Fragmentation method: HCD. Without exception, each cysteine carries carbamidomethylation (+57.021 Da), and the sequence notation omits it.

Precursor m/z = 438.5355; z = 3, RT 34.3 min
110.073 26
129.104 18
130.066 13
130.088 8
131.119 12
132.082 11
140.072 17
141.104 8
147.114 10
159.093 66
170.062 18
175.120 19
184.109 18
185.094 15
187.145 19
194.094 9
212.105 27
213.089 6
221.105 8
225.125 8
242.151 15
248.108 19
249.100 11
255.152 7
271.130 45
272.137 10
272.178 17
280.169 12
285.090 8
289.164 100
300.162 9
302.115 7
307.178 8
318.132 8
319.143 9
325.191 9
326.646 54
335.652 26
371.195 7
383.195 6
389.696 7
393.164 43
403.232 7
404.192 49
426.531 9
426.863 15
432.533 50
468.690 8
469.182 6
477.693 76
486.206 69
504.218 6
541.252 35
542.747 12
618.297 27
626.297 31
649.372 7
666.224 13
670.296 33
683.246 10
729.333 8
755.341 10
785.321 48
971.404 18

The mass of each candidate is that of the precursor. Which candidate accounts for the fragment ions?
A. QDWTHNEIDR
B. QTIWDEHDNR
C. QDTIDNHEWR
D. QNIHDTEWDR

The answer is B, QTIWDEHDNR.

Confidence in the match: 99%
Peak identities: H immonium = 110.073, W immonium = 159.093, y1 = 175.120, b2-H2O = 212.105, b2-NH3 = 213.089, y4 2+ = 271.130, y2-NH3 = 272.137, y2 = 289.164, internal-WD = 302.115, b3-H2O = 325.191, y5-H2O 2+ = 326.646, y5 2+ = 335.652, y6 2+ = 393.164, y3 = 404.192, precursor-H2O 3+ = 432.533, y7-NH3 2+ = 477.693, y7 2+ = 486.206, b8-H2O 2+ = 504.218, y4 = 541.252, y8 2+ = 542.747, b5-H2O = 626.297, y5 = 670.296, b6-H2O = 755.341, y6 = 785.321, y7 = 971.404